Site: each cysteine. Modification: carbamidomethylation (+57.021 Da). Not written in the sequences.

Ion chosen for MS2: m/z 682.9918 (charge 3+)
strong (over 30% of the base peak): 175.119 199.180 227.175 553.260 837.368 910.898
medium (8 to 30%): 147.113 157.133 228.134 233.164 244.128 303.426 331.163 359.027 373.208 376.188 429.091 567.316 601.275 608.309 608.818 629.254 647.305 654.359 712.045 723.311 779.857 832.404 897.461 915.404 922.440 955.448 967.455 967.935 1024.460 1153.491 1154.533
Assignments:
* 147.113 = y1
* 199.180 = a2
* 227.175 = b2
* 376.188 = internal LFD
* 553.260 = y5
* 723.311 = y12^2+
* 779.857 = y13^2+
* 837.368 = y14^2+
* 910.898 = y15^2+
* 967.455 = y16^2+
* 1024.460 = y9
Peptide call: ILFDLYEEAERN[Deamidated]GYGEK [95%]
Mods: deamidation on N12
Precursor mass error: -2.3 ppm
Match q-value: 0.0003
Source protein: 3-hydroxyisobutyrate dehydrogenase (BATR1942_02815, A0ABM5LUM6)
Location: 262-278
Precursor neutral mass: 2045.954 Da

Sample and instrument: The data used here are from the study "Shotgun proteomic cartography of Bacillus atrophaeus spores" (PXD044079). Organism: Bacillus atrophaeus ATCC 9372. Proteins were digested with trypsin. Measurements were performed with Q Exactive HF as the instrument.